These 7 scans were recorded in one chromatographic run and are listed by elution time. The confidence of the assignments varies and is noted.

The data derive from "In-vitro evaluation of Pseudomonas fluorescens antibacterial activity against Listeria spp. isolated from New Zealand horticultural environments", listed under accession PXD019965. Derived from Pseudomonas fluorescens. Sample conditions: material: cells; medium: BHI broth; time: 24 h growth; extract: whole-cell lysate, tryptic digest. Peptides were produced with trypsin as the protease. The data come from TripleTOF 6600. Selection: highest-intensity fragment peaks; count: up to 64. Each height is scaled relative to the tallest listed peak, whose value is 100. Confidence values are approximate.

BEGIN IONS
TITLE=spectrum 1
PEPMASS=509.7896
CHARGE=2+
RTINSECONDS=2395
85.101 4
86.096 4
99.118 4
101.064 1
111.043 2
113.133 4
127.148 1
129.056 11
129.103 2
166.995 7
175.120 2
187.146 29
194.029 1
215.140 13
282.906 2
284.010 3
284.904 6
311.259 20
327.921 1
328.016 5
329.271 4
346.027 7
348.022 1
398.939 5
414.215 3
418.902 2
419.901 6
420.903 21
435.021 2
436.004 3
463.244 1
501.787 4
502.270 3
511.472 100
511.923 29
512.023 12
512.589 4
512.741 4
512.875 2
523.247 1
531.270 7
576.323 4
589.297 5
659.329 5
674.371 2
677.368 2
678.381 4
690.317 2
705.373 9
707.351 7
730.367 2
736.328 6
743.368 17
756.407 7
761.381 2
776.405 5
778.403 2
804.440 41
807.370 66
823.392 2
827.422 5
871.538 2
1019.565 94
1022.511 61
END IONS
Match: TIVELC[+57.0215]KR (confidence 98%)
Bond coverage: 5 of 7
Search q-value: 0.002
Precursor neutral mass: 1017.565 Da
Peaks accounted for:
86.096,imm. L/I
175.120,y1
187.146,a2
215.140,b2
414.215,b7-NH3²⁺
463.244,y3
576.323,y4
705.373,y5
804.440,y6
827.422,b7-NH3

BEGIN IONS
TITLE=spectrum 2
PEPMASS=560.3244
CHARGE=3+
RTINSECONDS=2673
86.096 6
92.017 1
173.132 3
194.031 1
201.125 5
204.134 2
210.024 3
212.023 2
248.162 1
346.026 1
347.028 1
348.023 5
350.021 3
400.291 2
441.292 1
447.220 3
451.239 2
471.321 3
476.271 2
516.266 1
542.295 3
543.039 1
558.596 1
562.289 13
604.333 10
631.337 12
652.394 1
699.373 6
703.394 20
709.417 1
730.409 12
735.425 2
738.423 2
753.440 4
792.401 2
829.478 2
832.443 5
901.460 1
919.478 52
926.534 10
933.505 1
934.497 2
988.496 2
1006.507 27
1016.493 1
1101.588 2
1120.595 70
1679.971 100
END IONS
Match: GRVKPNTPVVAIGADGK (confidence 90%)
Bond coverage: 8 of 16
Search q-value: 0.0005
Precursor neutral mass: 1677.951 Da
Peaks accounted for:
86.096,imm. L/I
204.134,y2
441.292,b4
447.220,y5
542.295,y6-H2O
631.337,y7
652.394,b6
730.409,y8
735.425,b7-H2O
738.423,b15²⁺
753.440,b7
829.478,y9
926.534,y10
Further peaks fit a co-eluting peptide: LSSEVQDITK (2+, m/z 560.30): b2 201.125, y2 248.162, y4 476.271, b5 516.266, y5 604.333, y6 703.394, y7 832.443, y8 919.478, y9 1006.507

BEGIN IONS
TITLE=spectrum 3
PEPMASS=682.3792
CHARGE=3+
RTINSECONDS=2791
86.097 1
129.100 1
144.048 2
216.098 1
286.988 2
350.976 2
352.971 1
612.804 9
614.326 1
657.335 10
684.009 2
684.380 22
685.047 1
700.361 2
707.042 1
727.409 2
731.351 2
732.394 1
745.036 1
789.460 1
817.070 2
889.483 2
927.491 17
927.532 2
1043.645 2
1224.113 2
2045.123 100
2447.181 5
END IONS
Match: LTAAQKQTGEKDALISVSGK (confidence 60%)
Precursor neutral mass: 2044.116 Da
Peaks accounted for:
86.097,imm. L/I
889.483,y9
2045.123,parent

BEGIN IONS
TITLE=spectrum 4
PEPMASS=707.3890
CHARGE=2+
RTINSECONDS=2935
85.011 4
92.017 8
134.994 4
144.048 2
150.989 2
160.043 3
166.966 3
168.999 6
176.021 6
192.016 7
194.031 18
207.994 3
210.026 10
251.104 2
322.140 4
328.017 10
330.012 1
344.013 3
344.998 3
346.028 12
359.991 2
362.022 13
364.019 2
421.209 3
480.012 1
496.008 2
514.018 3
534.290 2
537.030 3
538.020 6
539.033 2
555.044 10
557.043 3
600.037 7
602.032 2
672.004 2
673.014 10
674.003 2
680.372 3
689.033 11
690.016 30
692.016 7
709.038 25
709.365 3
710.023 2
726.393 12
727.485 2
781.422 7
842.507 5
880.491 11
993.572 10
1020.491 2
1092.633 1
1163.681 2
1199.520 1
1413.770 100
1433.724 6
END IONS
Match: SYAVIVTGGKQYK (confidence 90%)
Bond coverage: 6 of 12
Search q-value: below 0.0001
Precursor neutral mass: 1412.763 Da
Peaks accounted for:
251.104,b2
322.140,b3
421.209,b4
534.290,b5
680.372,y6
781.422,y7
880.491,y8
993.572,y9
1092.633,y10
1163.681,y11
1413.770,parent

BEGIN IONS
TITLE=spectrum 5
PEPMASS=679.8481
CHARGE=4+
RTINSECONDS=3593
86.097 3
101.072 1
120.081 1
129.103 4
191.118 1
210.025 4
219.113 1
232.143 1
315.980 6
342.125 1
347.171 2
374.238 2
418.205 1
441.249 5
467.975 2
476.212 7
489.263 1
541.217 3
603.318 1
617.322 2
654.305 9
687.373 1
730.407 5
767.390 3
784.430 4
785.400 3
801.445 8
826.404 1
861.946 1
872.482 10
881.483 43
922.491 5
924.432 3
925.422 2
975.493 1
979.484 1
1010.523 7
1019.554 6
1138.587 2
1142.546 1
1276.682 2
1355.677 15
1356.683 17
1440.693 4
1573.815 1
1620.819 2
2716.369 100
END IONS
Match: M[+15.9949]GHAGAIISGGKGTADEKFAALQDAGVK (confidence 90%)
Bond coverage: 13 of 27
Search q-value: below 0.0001
Precursor neutral mass: 2715.363 Da
Peaks accounted for:
86.097,imm. L/I
101.072,imm. Q
120.081,imm. F
129.103,y1-H2O
342.125,b3
374.238,y4
489.263,y5
541.217,b6
617.322,y6
654.305,b7
730.407,y7
767.390,b8
784.430,y8-NH3
801.445,y8
872.482,y9
975.493,y20²⁺
1019.554,y10
1276.682,y12
1440.693,b16
1620.819,y16
2716.369,parent

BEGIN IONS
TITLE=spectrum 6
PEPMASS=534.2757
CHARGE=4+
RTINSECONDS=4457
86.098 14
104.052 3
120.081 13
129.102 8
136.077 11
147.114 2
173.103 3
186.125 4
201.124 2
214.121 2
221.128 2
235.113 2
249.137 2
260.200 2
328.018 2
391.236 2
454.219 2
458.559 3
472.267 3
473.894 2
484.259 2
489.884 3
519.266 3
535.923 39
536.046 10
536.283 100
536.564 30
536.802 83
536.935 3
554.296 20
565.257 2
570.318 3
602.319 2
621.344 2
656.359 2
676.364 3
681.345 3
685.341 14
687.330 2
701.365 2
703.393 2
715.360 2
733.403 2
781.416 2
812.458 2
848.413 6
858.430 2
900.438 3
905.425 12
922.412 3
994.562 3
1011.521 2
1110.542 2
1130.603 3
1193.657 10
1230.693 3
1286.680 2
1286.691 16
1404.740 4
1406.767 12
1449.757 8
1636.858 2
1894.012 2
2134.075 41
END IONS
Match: TGNKFERPVTVGYMYMLK (confidence 90%)
Bond coverage: 8 of 17
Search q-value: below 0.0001
Precursor neutral mass: 2133.074 Da
Peaks accounted for:
86.098,imm. L/I
104.052,imm. M
120.081,imm. F
129.102,y1-H2O
136.077,imm. Y
147.114,y1
260.200,y2
391.236,y3
554.296,y4
685.341,y5
848.413,y6
858.430,y14-H2O²⁺
905.425,y7
1011.521,b9-H2O
1130.603,b10
1286.680,b12
1449.757,b13
2134.075,parent

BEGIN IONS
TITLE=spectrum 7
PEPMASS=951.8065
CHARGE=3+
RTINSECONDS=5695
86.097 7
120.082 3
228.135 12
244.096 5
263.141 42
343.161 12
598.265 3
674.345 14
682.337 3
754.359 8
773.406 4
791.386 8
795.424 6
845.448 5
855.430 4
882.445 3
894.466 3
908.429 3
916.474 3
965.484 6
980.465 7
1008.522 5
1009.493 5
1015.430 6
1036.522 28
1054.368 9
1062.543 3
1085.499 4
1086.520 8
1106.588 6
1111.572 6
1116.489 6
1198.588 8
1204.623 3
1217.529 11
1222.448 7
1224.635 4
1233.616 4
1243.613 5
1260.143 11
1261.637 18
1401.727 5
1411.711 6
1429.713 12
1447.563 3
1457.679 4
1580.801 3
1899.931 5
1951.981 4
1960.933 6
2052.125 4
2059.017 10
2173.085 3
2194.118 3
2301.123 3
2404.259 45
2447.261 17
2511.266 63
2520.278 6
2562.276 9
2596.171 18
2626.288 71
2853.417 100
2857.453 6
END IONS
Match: VQDPLEIVGLRDTTVTTC[+57.0215]TGVEM[+15.9949]FR (confidence 90%)
Bond coverage: 11 of 24
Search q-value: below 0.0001
Precursor neutral mass: 2852.398 Da
Peaks accounted for:
86.097,imm. L/I
120.082,imm. F
228.135,b2
343.161,b3
598.265,y4
682.337,b6
754.359,y6
795.424,b7
980.465,y17²⁺
1015.430,y8
1116.489,y9
1198.588,y21-H2O²⁺
1217.529,y10
2059.017,y18
2301.123,y20
2447.261,y22-CH4SO
2511.266,y22
2562.276,y23-CH4SO
2626.288,y23
2853.417,parent